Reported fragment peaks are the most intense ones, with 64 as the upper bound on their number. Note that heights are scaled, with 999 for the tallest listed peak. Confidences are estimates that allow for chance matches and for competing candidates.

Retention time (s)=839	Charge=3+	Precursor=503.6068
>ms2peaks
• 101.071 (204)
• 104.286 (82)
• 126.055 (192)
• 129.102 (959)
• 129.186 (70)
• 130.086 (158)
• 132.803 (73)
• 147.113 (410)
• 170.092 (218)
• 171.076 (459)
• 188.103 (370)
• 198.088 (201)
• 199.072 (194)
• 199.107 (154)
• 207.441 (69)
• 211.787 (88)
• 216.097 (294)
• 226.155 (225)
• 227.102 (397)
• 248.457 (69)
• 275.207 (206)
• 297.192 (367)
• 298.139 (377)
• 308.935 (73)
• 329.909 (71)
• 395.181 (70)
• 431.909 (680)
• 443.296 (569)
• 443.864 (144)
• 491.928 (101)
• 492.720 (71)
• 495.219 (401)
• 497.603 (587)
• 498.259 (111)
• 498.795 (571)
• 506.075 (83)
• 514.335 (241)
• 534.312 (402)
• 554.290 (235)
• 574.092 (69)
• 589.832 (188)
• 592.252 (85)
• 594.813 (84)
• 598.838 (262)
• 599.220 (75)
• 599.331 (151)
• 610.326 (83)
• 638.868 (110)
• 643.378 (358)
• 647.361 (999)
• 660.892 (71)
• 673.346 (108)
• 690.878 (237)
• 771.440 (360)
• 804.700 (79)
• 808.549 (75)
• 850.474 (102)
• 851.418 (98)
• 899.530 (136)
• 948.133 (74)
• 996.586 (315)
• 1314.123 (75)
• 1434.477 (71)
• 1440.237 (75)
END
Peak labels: y1 = 147.113 | y2 = 275.207 | y4 = 443.296 | y5 = 514.335 | y6 = 643.378 | y7 = 771.440 | y8 = 899.530 | y9 = 996.586 | y9(2+) = 498.795 | y10(2+) = 534.312 | y11(2+) = 598.838 | y12(2+) = 647.361 | y12(3+) = 431.909 | y13(2+) = 690.878 | b2 = 216.097 | y1-H2O = 129.102 | y1-NH3 = 130.086 | y11-H2O(2+) = 589.832 | b2-H2O = 198.088 | b2-NH3 = 199.072 | b5-H2O = 495.219 | b13-NH3(2+) = 673.346 | a1 = 101.071 | a2 = 188.103 | prec-H2O(3+) = 497.603 | internal-PE-CO = 199.107 | internal-PK = 226.155 | internal-PE = 227.102 | internal-APK = 297.192 | internal-PEA = 298.139 | internal-PKQEA = 554.290
Best candidate: QSPEAPKQEAPAKK, probability 99%
Modifications: none; Monoisotopic mass: 1507.7995 Da; Precursor error: -0.6 ppm; Intensity explained: 77%; Cleavages seen: 12 of 13; Protein's organism: Homo sapiens; Neutral mass: 1507.799 Da

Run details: The sample analysed here came from Homo sapiens. Dissociation method: HCD.